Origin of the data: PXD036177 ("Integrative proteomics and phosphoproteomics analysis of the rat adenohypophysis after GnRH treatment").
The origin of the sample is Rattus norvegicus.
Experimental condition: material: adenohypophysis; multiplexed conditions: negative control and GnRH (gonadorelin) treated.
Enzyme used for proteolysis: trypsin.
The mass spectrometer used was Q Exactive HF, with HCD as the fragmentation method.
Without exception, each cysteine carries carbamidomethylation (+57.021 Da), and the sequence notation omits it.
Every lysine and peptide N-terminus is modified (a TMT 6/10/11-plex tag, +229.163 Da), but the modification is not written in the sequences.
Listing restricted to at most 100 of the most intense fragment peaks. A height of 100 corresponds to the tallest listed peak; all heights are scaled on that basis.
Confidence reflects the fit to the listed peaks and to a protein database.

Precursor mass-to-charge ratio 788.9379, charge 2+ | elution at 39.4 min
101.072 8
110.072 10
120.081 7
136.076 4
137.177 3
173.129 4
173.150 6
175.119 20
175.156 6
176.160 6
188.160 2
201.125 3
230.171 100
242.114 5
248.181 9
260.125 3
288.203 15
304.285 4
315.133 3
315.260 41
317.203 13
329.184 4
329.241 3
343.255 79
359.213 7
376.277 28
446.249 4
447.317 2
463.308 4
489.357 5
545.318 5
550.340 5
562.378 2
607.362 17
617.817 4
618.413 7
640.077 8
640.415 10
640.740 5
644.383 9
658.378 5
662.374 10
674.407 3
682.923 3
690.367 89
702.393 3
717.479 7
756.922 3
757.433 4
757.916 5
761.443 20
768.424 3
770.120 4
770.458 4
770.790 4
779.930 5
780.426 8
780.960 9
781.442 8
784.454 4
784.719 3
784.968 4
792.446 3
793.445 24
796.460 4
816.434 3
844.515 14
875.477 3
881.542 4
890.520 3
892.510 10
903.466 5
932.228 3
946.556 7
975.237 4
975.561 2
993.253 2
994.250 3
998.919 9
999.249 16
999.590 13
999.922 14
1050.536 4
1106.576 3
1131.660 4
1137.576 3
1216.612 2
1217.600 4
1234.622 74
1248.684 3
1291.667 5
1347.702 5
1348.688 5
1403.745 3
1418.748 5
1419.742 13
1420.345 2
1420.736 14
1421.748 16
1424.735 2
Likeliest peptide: LPSFSNAQQSLR
How sure: very high, 99%
Runners-up: none in contention
PTMs: only the fixed ones
Monoisotopic mass: 1575.8572 Da
Share of listed intensity explained: 41%
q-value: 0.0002
Protein match: Laminin subunit alpha 3 (Lama3, A0A1B0GWM3)
Position in protein: 2874-2885
Observed mass: 1575.861 Da
Order not fixed by the main ion series: A7-S10
Fragment annotation: 175.119 = y1 | 288.203 = y2 | 702.393 = y6 | 816.434 = y7 | 903.466 = y8 | 1050.536 = y9 | 1137.576 = y10 | 1234.622 = y11 | 617.817 = y11++ | 343.255 = b1 | 674.407 = b4 | 761.443 = b5 | 875.477 = b6 | 1216.612 = y11-H2O | 1217.600 = y11-NH3 | 315.260 = a1 | 779.930 = precursor-H2O++ | 780.426 = precursor-NH3++ | 329.184 = int(QSL) | 101.072 = immonium Q | 120.081 = immonium F | 230.171 = cleaved tag